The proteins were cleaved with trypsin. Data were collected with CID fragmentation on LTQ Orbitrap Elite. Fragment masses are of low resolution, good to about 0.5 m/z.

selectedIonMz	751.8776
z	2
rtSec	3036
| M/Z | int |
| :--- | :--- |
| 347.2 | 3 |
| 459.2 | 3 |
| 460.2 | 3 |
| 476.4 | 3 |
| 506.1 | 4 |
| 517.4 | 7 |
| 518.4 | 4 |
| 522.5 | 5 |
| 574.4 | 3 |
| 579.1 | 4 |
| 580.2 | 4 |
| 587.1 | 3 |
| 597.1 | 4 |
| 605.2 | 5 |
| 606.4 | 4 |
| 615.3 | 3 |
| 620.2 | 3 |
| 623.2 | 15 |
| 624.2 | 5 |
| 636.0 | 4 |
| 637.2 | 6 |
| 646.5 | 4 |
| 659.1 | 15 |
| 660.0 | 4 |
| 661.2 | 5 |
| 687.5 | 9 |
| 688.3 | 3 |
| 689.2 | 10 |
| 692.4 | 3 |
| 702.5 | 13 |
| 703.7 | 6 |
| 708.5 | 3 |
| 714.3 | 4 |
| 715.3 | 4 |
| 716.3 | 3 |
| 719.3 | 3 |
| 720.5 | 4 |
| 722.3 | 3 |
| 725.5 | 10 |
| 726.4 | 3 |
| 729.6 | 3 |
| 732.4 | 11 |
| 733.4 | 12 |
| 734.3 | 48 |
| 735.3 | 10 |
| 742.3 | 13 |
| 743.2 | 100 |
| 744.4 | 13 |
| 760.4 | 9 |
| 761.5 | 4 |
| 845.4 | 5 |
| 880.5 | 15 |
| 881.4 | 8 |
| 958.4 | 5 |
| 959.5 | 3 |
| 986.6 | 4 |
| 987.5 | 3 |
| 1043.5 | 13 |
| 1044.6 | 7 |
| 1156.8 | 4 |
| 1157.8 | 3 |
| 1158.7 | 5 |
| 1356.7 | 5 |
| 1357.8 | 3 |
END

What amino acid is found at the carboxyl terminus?
Lysine, K.

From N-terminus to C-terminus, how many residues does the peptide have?
It has 14 residues.

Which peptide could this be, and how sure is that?
#1 VSASDYHPEGLTVK - secure, 99%

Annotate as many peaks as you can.
y8 880.5
b6 623.2
y12++ 659.1
b10 or y9 1043.5
b7-H2O 742.3
y13++ 702.5
a7 732.4
y7-H2O 725.5
b7 760.4
y8 iso1 881.4
y5 517.4
b13 1356.7
y10 1158.7
a9 958.4
b6-H2O 605.2
b6 iso1 624.2
b7 iso1 761.5
y6 646.5
b9 986.6
b13 iso1 1357.8
y3 347.2